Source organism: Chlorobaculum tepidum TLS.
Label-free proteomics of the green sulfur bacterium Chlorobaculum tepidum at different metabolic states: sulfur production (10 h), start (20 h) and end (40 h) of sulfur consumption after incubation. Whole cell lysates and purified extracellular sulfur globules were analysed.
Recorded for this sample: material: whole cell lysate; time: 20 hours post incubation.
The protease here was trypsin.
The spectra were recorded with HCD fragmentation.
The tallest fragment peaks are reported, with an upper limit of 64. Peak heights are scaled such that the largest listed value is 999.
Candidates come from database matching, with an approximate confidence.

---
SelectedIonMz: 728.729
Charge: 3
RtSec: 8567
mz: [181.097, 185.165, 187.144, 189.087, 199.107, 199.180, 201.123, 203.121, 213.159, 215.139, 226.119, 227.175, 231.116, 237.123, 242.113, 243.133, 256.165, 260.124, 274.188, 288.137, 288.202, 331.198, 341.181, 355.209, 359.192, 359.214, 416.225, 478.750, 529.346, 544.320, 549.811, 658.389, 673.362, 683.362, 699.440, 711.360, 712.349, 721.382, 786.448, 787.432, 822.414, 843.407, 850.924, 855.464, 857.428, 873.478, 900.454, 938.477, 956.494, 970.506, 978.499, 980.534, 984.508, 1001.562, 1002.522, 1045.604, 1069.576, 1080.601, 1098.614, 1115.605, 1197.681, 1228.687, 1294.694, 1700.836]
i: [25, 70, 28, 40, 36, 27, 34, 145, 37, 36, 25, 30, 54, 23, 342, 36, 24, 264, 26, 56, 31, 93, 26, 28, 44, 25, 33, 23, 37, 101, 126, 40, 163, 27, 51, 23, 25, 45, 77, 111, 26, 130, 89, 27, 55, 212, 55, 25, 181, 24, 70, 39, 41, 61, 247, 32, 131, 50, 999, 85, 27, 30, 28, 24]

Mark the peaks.
- 331.198: y3+ +PSK
- 544.320: y5+ +GR
- 673.362: y6+ +E
- 786.448: y7+ +I
- 873.478: y8+ +S
- 1002.522: y9+ +E
- 1115.605: y10+ +I
- 1228.687: y11+ +L
- 213.159: b2+ +VL
- 843.407: b7+
- 956.494: b8+ +I
- 478.750: b8++
- 1069.576: b9+ +L
- 855.464: y8-H2O+
- 984.508: y9-H2O+
- 938.477: b8-H2O+
- 185.165: a2+

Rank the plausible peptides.
VLDKEEEILIESIEGRPSK - 99%